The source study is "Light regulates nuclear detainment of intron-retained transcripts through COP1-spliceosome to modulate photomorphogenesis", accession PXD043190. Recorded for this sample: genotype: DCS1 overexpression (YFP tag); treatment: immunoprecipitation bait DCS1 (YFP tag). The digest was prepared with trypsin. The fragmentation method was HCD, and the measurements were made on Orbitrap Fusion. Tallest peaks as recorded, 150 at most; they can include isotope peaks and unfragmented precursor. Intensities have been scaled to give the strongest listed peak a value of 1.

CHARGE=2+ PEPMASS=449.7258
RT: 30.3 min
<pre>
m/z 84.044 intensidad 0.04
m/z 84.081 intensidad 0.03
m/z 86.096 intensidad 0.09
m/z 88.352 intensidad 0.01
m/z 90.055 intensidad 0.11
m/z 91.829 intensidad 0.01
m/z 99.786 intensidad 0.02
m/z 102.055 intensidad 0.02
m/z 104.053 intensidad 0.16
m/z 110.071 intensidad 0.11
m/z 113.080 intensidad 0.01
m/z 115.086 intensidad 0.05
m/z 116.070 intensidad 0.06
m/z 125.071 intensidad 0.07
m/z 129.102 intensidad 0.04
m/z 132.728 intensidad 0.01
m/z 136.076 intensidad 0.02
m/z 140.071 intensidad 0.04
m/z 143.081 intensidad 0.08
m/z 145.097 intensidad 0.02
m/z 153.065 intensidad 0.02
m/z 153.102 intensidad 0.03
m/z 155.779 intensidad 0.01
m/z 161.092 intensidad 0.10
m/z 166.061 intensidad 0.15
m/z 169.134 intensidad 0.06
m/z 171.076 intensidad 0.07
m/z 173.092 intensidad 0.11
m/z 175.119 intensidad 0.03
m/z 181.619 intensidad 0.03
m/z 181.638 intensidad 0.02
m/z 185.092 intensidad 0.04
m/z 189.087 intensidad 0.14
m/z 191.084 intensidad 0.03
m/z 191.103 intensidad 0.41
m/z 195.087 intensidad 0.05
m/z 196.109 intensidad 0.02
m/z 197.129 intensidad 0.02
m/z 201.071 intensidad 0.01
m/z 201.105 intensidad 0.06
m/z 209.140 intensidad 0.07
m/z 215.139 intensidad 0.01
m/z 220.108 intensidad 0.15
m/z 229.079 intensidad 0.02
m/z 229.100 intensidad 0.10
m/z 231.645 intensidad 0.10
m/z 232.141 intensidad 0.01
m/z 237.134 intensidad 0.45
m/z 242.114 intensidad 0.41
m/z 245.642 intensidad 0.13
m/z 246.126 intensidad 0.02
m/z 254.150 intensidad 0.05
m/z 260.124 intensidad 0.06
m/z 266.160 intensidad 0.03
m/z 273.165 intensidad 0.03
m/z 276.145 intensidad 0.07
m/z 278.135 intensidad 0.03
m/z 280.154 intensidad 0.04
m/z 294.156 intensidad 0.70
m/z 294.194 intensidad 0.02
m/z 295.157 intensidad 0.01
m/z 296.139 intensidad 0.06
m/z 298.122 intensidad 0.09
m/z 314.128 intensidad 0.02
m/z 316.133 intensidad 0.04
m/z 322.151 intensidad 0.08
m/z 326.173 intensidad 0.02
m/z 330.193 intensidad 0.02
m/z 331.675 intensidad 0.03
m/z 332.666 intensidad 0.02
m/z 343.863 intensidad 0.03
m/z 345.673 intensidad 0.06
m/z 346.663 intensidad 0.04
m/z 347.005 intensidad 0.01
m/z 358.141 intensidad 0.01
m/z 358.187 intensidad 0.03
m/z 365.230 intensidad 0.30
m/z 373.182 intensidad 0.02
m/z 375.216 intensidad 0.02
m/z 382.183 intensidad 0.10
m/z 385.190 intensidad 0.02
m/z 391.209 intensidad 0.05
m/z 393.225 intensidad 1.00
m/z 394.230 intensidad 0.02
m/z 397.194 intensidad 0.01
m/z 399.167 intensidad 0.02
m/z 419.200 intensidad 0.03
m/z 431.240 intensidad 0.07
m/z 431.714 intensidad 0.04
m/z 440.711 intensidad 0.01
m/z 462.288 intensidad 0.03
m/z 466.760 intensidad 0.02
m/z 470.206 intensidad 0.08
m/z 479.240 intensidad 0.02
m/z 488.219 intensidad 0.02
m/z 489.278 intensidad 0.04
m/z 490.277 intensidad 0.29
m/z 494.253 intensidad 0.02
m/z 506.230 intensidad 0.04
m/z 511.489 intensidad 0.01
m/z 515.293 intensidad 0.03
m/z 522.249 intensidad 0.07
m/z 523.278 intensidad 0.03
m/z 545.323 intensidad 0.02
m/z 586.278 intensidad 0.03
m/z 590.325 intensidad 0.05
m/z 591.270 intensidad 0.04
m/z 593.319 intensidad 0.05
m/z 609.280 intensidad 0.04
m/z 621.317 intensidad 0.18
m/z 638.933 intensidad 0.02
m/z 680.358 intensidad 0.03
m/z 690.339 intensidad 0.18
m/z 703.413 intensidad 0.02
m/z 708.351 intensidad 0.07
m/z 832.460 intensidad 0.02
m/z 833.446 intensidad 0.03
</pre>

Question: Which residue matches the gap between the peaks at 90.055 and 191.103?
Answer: The match is threonine (T): gap 101.048, residue mass 101.048.

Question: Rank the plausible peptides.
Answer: VHGVPMSTA - high, 99%

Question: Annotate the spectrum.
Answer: 90.055 is y1, 104.053 is immonium M, 110.071 is immonium H, 161.092 is int. ST-28, 169.134 is int. VP-28, 171.076 is int. ST-18, 173.092 is y2-18, 189.087 is int. ST, 191.103 is y2, 195.087 is int. HG, 197.129 is int. VP, 201.105 is int. PM-28, 209.140 is a2, 229.100 is int. PM, 237.134 is b2, 245.642 is b5(2+), 254.150 is int. GVP, 260.124 is y3-18, 266.160 is a3, 276.145 is b3-18, 278.135 is y3, 294.156 is b3, 295.157 is b3 iso1, 298.122 is int. PMS-18, 316.133 is int. PMS, 345.673 is b7-18(2+), 365.230 is a4, 375.216 is b4-18, 385.190 is int. GVPM, 391.209 is int. HGVP, 393.225 is b4, 394.230 is b4 iso1, 488.219 is y5-18, 490.277 is b5, 506.230 is y5, 621.317 is b6, 680.358 is a7, 690.339 is b7-18, 708.351 is b7

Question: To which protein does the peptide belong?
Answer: Glutathione S-transferase F8, chloroplastic (GSTF8, Q96266), residues 54 to 62; number of other genes with the same peptide: 4.